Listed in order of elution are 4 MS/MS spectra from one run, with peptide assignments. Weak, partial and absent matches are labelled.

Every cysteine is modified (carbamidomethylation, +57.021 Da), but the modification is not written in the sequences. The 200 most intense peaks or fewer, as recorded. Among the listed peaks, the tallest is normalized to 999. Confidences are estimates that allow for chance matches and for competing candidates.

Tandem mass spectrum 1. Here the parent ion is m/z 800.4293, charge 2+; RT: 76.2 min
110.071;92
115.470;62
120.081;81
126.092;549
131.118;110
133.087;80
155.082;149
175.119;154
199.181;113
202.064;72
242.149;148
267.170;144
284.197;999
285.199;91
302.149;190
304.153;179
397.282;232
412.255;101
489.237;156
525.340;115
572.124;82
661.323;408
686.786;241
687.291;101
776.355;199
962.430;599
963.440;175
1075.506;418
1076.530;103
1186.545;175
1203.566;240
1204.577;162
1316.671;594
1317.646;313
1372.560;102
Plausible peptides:
#1 IK[Acetyl]LQIWDTAGQER (very likely)
Modifications: acetylation on K2
Formula: C71H114N20O22
Calculated monoisotopic mass: 1598.8417 Da
Mass error: +1.5 ppm
Share of listed intensity explained: 73%
Backbone bonds with an ion: 8 of 12
Residues the ladder does not order: I1-K2, T8-A9, G10-E12
Labelled peaks: 126.09 is immonium K(ac)-17 | 175.12 is y1 | 242.15 is internal LQ | 267.17 is b2-17 | 284.20 is b2 | 285.20 is b2 M+1 | 397.28 is b3 | 412.26 is internal K[Acetyl]LQ | 489.24 is y4 | 525.34 is b4 | 661.32 is y6 | 776.36 is y7 | 962.43 is y8 | 963.44 is y8 M+1 | 1075.51 is y9 | 1186.55 is y10-17 | 1203.57 is y10 | 1204.58 is y10 M+1 | 1316.67 is y11

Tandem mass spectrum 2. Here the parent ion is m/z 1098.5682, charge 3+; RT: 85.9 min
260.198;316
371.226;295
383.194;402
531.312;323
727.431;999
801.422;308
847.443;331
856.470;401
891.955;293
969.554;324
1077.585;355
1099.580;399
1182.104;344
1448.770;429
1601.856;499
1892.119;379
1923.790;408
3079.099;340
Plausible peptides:
#1 SVVLMSHLGRPDGVPM[Oxidation]PDK[Acetyl]YSLEPVAAELK (toss-up)
Labelled peaks: 260.20 is y2 | 371.23 is y3-18 | 383.19 is internal PDK[Acetyl] | 531.31 is y5 | 727.43 is y7 | 801.42 is y14(2+) | 856.47 is y8 | 969.55 is y9 | 1448.77 is b14 | 1601.86 is y14

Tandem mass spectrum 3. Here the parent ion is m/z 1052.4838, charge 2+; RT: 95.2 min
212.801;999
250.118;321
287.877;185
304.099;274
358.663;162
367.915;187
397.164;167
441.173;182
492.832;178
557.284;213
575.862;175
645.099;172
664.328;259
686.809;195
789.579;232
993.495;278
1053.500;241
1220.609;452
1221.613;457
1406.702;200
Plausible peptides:
#1 NYYEQWGK[Acetyl]LTDCVVMR (very likely)
Modifications: acetylation on K8
Formula: C93H138N24O28S2
Calculated monoisotopic mass: 2102.9554 Da
Mass error: -1.1 ppm
Share of listed intensity explained: 39%
Backbone bonds with an ion: 5 of 15
Residues the ladder does not order: N1-Y3, E4-Q5, G7-K8, L9-D11, C12-R16
Labelled peaks: 250.12 is a2 | 441.17 is b3 | 664.33 is y5 | 993.50 is y8 | 1220.61 is y10 | 1221.61 is y10 M+1 | 1406.70 is y11

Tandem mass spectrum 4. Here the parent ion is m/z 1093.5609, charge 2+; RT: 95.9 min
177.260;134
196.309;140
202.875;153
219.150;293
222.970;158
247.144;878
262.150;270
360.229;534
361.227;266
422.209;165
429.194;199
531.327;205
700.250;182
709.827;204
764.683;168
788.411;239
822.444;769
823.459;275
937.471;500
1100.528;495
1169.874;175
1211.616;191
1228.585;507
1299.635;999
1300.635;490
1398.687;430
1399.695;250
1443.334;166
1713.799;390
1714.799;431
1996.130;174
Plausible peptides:
#1 VFLLGEEVAQYDGAYK[Acetyl]VSR (near certain)
Modifications: acetylation on K16
Formula: C100H152N24O31
Calculated monoisotopic mass: 2185.1055 Da
Mass error: +0.8 ppm
Share of listed intensity explained: 76%
Backbone bonds with an ion: 11 of 18
Residues the ladder does not order: V1-F2, G5-E7, G13-Y15, K16-V17, S18-R19
Labelled peaks: 219.15 is a2 | 247.14 is b2 | 262.15 is y2 | 360.23 is b3 | 429.19 is internal LGEE | 531.33 is y4 | 788.41 is b7 | 822.44 is y7 | 937.47 is y8 | 1100.53 is y9 | 1228.59 is y10 | 1299.64 is y11 | 1300.64 is y11 M+1 | 1398.69 is y12 | 1399.70 is y12 M+1 | 1713.80 is y15 | 1714.80 is y15 M+1

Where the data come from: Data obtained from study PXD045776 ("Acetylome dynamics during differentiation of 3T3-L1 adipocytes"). The specimen is from Mus musculus. The sample: strain: 3T3-L1; material: differentiating adipocyte cells; extract: acetyl-lysine peptide immunoaffinity enrichment. Digestion enzyme: trypsin. The mass spectrometer used for acquisition was Q Exactive HF.